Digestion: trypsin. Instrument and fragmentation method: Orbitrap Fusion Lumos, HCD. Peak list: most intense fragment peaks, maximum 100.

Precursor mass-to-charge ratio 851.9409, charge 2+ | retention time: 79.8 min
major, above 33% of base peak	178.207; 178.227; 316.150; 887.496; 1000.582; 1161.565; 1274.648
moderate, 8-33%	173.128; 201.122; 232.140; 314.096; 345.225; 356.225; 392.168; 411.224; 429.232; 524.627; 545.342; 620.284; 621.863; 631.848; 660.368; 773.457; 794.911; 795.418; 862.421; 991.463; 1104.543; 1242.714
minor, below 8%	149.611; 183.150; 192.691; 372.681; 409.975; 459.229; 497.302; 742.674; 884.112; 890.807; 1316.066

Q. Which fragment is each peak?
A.
* 173.128 = a2
* 201.122 = b2
* 232.140 = y2
* 316.150 = b3
* 356.225 = K[GG]L internal
* 392.168 = y3
* 411.224 = b4-H2O
* 429.232 = b4
* 620.284 = y5
* 862.421 = y6
* 991.463 = y7
* 1104.543 = y8
* 1161.565 = y9
* 1274.648 = y10

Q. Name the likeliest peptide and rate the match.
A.
1. SLDLLGLEK[GG]LDC[Carbamidomethyl]GR - 0.99

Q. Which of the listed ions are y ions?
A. y2, y3, y5, y6, y7, y8, y9 and y10.

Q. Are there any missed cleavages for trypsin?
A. It has none.